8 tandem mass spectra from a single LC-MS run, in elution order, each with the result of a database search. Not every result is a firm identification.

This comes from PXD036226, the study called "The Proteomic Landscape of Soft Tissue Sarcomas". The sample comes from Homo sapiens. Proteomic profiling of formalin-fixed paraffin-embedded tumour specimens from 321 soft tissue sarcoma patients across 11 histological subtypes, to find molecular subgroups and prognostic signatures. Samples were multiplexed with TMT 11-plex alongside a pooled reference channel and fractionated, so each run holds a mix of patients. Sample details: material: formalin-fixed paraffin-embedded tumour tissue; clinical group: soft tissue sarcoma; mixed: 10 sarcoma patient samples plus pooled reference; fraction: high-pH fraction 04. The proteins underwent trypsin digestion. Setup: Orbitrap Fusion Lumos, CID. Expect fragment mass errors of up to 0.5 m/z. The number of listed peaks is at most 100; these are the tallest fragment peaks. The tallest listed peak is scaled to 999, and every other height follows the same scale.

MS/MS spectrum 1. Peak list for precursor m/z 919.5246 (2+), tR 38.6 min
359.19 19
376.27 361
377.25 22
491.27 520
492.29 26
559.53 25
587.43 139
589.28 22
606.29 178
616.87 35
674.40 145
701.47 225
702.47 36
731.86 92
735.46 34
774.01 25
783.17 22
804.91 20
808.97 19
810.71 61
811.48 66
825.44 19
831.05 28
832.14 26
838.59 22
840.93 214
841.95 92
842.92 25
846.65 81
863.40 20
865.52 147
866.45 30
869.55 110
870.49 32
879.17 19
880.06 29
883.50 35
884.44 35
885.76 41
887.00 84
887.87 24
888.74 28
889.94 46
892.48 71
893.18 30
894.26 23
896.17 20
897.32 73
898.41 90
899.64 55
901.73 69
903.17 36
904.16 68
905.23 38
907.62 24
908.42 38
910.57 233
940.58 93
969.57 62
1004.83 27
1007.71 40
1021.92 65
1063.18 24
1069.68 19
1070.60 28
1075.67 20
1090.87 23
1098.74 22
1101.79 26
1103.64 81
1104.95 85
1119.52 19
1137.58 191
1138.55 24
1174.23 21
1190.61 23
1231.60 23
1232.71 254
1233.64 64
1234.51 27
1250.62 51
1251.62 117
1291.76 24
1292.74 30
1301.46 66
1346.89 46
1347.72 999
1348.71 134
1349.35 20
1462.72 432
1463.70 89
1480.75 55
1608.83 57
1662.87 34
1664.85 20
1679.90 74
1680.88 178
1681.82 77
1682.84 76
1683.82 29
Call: (+229.16)-K(+229.16)NPAAYEN(+0.98)DK(+229.16)
Estimated confidence: 0.99
Next best: none
Annotation: 359.19 (y1-NH3), 376.27 (y1), 377.25 (y1 13C), 491.27 (y2), 492.29 (y2 13C), 559.53 (a1), 587.43 (b1), 589.28 (y3-NH3), 606.29 (y3), 674.40 (b8++), 701.47 (b2), 702.47 (b2 13C), 731.86 (b9++), 735.46 (y4), 869.55 (b4), 870.49 (b4 13C), 898.41 (y5), 910.57 (p-H2O++), 940.58 (b5), 969.57 (y6), 1103.64 (b6), 1119.52 (y8-H2O), 1137.58 (y8), 1138.55 (y8 13C), 1232.71 (b7), 1251.62 (y9), 1347.72 (b8), 1348.71 (b8 13C), 1462.72 (b9), 1463.70 (b9 13C)

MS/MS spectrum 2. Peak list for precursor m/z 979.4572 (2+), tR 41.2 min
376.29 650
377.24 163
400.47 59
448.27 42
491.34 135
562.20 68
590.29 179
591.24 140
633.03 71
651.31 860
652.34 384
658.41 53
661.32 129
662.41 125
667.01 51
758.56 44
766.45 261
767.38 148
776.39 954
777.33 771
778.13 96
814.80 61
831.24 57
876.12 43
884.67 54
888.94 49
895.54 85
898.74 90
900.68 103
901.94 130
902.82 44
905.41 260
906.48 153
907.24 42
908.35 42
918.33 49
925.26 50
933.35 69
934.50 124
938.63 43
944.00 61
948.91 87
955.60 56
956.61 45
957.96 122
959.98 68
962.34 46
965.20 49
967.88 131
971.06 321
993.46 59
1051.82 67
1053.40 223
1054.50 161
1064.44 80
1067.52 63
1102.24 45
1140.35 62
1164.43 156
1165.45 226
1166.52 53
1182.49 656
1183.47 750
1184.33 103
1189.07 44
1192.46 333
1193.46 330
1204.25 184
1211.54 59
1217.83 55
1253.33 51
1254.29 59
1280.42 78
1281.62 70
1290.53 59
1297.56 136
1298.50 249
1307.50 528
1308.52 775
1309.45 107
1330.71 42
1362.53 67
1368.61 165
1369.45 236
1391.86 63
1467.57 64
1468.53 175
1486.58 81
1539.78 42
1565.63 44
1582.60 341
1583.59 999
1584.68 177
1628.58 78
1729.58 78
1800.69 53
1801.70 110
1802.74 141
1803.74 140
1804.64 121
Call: (+229.16)-TC(+57.02)VADESAEN(+0.98)C(+57.02)DK(+229.16)
Estimated confidence: 0.98
Next best: none
Annotation: 376.29 (y1), 377.24 (y1 13C), 491.34 (y2 or b2), 590.29 (b3), 651.31 (y3), 652.34 (y3 13C), 661.32 (b4), 766.45 (y4), 767.38 (y4 13C), 776.39 (b5), 895.54 (y5), 905.41 (b6), 906.48 (b6 13C), 1053.40 (y7), 1054.50 (y7 13C), 1164.43 (y8-H2O or a9), 1165.45 (y8-NH3), 1166.52 (y8-NH3 13C), 1182.49 (y8), 1192.46 (b9), 1280.42 (y9-NH3), 1290.53 (b10-NH3), 1297.56 (y9), 1307.50 (b10), 1368.61 (y10), 1565.63 (b12-NH3), 1582.60 (b12)

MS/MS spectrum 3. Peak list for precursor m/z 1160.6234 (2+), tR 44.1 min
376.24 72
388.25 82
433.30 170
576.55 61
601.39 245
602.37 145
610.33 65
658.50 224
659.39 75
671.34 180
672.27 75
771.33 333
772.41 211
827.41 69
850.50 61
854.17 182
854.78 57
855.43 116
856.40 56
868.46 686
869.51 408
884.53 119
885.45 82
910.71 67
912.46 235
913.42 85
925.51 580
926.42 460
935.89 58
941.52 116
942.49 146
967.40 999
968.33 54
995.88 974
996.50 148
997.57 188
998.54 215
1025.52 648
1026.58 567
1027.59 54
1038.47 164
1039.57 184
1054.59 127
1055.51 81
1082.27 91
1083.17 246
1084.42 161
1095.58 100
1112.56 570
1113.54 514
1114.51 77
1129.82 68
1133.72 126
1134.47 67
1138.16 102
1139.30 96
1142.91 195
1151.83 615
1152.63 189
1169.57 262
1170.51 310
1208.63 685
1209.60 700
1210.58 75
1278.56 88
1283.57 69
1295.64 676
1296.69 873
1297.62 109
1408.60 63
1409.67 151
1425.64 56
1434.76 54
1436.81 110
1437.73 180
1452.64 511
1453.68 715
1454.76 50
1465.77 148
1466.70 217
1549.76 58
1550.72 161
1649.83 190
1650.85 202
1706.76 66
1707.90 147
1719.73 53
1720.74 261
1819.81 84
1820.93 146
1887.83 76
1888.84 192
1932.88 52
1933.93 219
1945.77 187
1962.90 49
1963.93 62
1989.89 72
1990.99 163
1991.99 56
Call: (+229.16)-TGP(+15.99)P(+15.99)GPSGISGP(+15.99)P(+15.99)GPP(+15.99)GPAGK(+229.16)
Estimated confidence: 0.70
Next best: none
Annotation: 376.24 (y1), 388.25 (b2), 433.30 (y2), 576.55 (y10++), 601.39 (y4), 658.50 (y5), 659.39 (y5 13C), 671.34 (b5), 672.27 (b5 13C), 771.33 (y6), 772.41 (y6 13C), 827.41 (a7), 850.50 (y7-H2O), 854.17 (y17++), 855.43 (b7), 856.40 (b7 13C), 868.46 (y7), 869.51 (y7 13C), 884.53 (a8), 910.71 (y18++), 912.46 (b8), 913.42 (b8 13C), 925.51 (y8), 967.40 (y19++), 995.88 (y20++), 997.57 (a9), 1025.52 (b9), 1038.47 (y9), 1112.56 (b10), 1151.83 (p-H2O++), 1169.57 (b11), 1208.63 (y11), 1278.56 (y12-NH3), 1295.64 (y12), 1408.60 (y13), 1434.76 (b14-H2O), 1452.64 (b14), 1465.77 (y14), 1549.76 (b15), 1649.83 (y16), 1650.85 (y16 13C), 1706.76 (y17), 1719.73 (b17), 1819.81 (y18), 1887.83 (b19), 1932.88 (y19), 1989.89 (y20)

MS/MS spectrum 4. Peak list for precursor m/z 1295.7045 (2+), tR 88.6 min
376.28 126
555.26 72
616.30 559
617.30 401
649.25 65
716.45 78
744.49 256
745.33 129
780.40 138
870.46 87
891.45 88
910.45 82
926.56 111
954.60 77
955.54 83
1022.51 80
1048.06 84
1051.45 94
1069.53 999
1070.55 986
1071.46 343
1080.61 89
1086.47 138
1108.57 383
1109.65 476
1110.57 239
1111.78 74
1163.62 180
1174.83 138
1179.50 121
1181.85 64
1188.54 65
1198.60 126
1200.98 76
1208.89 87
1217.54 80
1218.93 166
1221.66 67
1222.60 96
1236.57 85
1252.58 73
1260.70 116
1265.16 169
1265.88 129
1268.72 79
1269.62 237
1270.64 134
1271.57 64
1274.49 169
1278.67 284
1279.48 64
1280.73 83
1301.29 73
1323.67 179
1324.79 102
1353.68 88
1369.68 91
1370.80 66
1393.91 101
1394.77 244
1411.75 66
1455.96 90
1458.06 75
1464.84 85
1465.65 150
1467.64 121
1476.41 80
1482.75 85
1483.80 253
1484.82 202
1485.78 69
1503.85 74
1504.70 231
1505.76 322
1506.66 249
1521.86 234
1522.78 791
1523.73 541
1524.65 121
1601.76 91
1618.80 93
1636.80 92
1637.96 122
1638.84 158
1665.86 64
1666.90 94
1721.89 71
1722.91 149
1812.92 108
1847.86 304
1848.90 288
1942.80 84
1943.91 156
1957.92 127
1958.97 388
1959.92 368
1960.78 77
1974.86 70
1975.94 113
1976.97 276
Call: (+229.16)-LGTDQPLDQATISLQMGTN(+0.98)K(+229.16)
Estimated confidence: 0.95
Next best: none
Annotation: 376.28 (y1), 616.30 (b4), 649.25 (y4), 716.45 (a5), 744.49 (b5), 745.33 (b5 13C), 780.40 (y5), 891.45 (y6-NH3), 926.56 (a7), 954.60 (b7), 1069.53 (b8), 1108.57 (y8), 1221.66 (y9), 1268.72 (b10), 1369.68 (b11), 1370.80 (b11 13C), 1464.84 (b12-H2O), 1482.75 (b12), 1503.85 (y12-H2O), 1521.86 (y12), 1618.80 (y13-H2O), 1636.80 (y13), 1665.86 (b14-NH3)

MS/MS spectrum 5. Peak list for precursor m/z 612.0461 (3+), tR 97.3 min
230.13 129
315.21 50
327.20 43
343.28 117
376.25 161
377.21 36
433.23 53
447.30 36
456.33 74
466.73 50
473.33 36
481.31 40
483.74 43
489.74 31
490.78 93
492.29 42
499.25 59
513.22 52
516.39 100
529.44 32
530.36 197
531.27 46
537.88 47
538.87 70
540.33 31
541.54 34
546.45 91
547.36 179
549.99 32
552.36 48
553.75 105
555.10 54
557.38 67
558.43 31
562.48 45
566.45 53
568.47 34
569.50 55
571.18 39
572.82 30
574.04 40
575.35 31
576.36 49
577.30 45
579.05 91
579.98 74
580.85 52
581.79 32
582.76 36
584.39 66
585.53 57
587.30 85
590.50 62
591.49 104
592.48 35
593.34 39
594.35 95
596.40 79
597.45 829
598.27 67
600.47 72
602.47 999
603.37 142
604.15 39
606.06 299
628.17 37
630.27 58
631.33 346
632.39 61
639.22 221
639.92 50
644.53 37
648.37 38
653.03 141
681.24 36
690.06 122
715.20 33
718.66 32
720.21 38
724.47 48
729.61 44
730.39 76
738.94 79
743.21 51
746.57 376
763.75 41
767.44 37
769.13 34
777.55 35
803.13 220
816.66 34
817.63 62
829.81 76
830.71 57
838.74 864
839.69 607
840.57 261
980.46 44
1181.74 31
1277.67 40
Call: not identified

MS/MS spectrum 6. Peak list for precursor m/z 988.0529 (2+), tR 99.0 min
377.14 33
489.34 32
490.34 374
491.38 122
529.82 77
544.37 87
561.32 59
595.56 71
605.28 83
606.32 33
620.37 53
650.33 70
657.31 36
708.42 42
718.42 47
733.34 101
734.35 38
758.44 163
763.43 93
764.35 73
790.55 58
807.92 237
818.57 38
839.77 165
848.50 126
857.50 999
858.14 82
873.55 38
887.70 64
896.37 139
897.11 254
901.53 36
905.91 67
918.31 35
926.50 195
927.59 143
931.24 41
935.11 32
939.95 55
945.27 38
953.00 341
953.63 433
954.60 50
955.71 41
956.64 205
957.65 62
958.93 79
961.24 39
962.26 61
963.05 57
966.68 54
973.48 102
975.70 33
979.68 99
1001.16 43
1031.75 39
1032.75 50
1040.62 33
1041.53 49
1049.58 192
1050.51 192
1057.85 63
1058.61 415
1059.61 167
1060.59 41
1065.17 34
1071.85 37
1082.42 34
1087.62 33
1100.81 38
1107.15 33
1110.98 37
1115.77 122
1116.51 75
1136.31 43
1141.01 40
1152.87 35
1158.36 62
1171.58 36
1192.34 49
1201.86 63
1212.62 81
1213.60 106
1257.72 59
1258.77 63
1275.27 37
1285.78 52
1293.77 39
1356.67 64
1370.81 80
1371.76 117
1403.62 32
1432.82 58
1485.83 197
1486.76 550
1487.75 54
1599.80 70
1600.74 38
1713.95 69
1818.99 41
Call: (+229.16)-FIC(+57.02)IYPAYLNN(+0.98)K(+229.16)
Estimated confidence: 0.85
Next best: (+229.16)-FIC(+57.02)IYPAYLN(+0.98)NK(+229.16), probability 0.15
These differ only in where the modification sits.
Annotation, assuming the first: 377.14 (b1), 490.34 (b2), 491.38 (y2), 605.28 (y3), 606.32 (y3 13C), 650.33 (b3), 718.42 (y4), 763.43 (b4), 926.50 (b5), 927.59 (b5 13C), 1049.58 (y7), 1212.62 (y8), 1257.72 (b8), 1370.81 (b9), 1485.83 (y10), 1599.80 (b11), 1600.74 (b11 13C)

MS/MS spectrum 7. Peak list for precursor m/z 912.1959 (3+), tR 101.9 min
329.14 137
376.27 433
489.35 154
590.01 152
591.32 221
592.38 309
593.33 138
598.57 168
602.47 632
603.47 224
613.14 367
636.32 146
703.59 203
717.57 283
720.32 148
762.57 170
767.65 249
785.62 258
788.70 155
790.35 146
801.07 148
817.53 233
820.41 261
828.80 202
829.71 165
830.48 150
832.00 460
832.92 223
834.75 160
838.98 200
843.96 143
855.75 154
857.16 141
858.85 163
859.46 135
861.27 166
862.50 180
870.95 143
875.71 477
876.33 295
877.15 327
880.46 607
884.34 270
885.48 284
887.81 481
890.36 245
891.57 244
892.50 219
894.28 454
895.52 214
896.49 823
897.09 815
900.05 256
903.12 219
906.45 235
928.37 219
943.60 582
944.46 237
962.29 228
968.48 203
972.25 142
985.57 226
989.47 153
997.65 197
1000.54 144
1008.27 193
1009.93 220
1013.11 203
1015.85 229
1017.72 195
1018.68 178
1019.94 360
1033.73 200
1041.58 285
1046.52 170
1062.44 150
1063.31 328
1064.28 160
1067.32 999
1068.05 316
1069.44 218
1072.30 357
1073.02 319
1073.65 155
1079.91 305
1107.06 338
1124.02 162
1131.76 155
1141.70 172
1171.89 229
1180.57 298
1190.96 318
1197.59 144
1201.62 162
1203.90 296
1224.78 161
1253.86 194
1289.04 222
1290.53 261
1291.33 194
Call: (+229.16)-VFDEFK(+229.16)PLVEEPQ(+0.98)N(+0.98)LIK(+229.16)
Estimated confidence: 0.98
Next best: none
Annotation: 376.27 (y1), 489.35 (y2), 591.32 (b3), 602.47 (y3), 603.47 (y3 13C), 613.14 (b6++), 717.57 (y4), 720.32 (b4), 767.65 (b9++), 832.00 (b10++), 896.49 (b11++), 943.60 (y6), 944.46 (y6 13C), 1008.27 (y13++), 1067.32 (b14++), 1073.02 (y14++), 1201.62 (y8), 1203.90 (y16++), 1224.78 (b6)

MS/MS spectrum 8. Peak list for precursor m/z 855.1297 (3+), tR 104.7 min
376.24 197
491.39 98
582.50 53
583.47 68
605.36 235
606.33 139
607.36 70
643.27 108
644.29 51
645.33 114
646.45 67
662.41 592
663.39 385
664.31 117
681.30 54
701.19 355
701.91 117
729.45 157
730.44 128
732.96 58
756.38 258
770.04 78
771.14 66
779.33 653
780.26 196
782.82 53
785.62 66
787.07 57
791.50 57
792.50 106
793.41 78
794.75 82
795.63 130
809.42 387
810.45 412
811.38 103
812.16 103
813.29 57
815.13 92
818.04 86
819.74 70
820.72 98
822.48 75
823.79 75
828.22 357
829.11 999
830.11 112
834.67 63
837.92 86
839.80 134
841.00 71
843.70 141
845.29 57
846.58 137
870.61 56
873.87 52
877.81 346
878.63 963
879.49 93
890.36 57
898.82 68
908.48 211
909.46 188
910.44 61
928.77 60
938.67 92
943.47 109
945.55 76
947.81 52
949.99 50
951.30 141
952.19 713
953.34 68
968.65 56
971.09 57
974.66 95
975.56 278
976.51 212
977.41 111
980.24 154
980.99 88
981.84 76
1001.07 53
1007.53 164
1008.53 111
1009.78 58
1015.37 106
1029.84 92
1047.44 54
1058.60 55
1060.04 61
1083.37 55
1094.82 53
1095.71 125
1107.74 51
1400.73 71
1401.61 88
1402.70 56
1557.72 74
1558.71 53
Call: (+229.16)-GMSLN(+0.98)LEPDNVGVVVFGNDK(+229.16)
Estimated confidence: 0.85
Next best: (+229.16)-GMSLNLEPDN(+0.98)VGVVVFGNDK(+229.16), probability 0.05
These differ only in where the modification sits.
Annotation, assuming the first: 376.24 (y1), 491.39 (y2), 582.50 (y9++), 605.36 (y3), 645.33 (y4-NH3), 662.41 (y4), 701.19 (b11++), 729.45 (b12++), 779.33 (b13++), 791.50 (y5-H2O), 809.42 (y5), 828.22 (b14++), 846.58 (b6), 877.81 (b15++), 908.48 (y6), 971.09 (b17-H2O++), 975.56 (b7), 976.51 (b7 13C), 980.24 (b17++), 1007.53 (y7), 1008.53 (y7 13C), 1400.73 (b11)